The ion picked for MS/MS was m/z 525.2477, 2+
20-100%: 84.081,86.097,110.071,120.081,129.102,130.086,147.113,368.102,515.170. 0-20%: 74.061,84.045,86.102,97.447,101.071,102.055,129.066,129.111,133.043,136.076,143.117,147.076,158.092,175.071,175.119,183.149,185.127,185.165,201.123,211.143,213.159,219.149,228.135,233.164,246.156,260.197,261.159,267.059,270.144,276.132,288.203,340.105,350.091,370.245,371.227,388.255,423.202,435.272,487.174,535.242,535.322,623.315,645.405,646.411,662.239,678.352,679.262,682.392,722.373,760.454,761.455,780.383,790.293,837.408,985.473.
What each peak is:
mz,ion
86.097,imm. L/I
129.102,y1-18
110.071,imm. H
84.081,imm. K-17
368.102,b3
147.113,y1
120.081,imm. F
130.086,y1-17
515.170,b4
84.045,imm. Q-17
662.239,b5
790.293,b6
682.392,y5
101.071,imm. Q
340.105,a3
260.197,y2
487.174,a4
535.322,y4
350.091,b3-18
423.202,internal FFQ
276.132,internal FQ
371.227,y3-17
370.245,y3-18
388.255,y3
Proposed peptides:
  C(+39.99)SHFFQLK, favoured, 70%
  anything else, outside chance, 30%
Neutral mass: 1048.481 Da

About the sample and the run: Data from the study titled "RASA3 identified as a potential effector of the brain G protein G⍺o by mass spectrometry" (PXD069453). The analysed material came from Mus musculus. Proteins were proteolysed with trypsin. Instrument = Q Exactive Plus; fragmentation = HCD.